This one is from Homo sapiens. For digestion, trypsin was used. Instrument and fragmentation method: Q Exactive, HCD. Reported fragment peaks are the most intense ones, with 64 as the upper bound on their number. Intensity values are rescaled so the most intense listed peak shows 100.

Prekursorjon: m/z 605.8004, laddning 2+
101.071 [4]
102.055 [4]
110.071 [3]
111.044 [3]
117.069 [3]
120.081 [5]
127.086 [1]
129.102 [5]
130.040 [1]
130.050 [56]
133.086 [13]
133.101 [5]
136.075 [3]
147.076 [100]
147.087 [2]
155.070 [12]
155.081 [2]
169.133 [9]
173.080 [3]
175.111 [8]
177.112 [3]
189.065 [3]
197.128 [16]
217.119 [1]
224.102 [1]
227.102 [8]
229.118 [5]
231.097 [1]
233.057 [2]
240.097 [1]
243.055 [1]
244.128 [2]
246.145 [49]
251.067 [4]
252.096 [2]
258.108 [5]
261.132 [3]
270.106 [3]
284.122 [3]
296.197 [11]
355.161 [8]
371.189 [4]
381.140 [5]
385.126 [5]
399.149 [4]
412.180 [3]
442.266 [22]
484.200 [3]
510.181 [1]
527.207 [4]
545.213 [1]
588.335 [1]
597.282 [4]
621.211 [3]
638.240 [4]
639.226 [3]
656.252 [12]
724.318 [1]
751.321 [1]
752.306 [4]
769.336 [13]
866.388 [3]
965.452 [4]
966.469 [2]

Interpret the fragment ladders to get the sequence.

Taking the precursor at m/z 605.8004 with its charge of 2+, we get a neutral mass of 1209.586 Da.

From the C-terminus, the y series, with water plus one proton (19.018) as its origin:
y1 147.076: +128.058 = Q
y2 246.145: +99.069 = V
y4 442.266: +196.121 = a gap (could be P + V, in either order)
Spacing between the final y ion and MH+: 768.33 = residues not identified by this step

Starting from a proton (1.007), the b series reads from the N-terminus:
b(n) 270.106: +269.099 = residues not identified by this step
b(n) 399.149: +129.043 = E
b(n) 527.207: +128.058 = Q
b(n) 656.252: +129.045 = E
b(n) 769.336: +113.084 = L/I
b(n) 866.388: +97.052 = P
b(n) 965.452: +99.064 = V
Remainder from the last b ion to MH+ minus water: 227.13 = a gap (could be A + R, or L/I + N, or Q + V, in either order)

Reading, N- to C-terminus: [269.099]EQELPVVQ (unresolved stretches are given as masses). Any L could be I.

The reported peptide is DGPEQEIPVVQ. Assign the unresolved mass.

269.099 Da is DGP, whose residues add up to 269.101.
Total: 1209.588 Da calculated, 1209.586 Da from the precursor.

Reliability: 99%
Identified fragments:
* 147.076 = y1
* 246.145 = y2
* 442.266 = y4
* 270.106 = b3
* 399.149 = b4
* 527.207 = b5
* 656.252 = b6
* 769.336 = b7
* 866.388 = b8
* 965.452 = b9
* 130.050 = y1-NH3
* 229.118 = y2-NH3
* 252.096 = b3-H2O
* 381.140 = b4-H2O
* 510.181 = b5-NH3
* 638.240 = b6-H2O
* 639.226 = b6-NH3
* 751.321 = b7-H2O
* 752.306 = b7-NH3
* 597.282 = precursor-NH3(2+)
* 127.086 = internal-GP-CO
* 155.081 = internal-GP
* 169.133 = internal-PV-CO
* 197.128 = internal-PV
* 227.102 = internal-PE
* 240.097 = internal-EQ-H2O
* 258.108 = internal-EQ
* 284.122 = internal-GPE
* 296.197 = internal-PVV
* 355.161 = internal-PEQ
* 371.189 = internal-QEI
* 412.180 = internal-GPEQ
* 484.200 = internal-PEQE
* 101.071 = imm(Q)
* 102.055 = imm(E)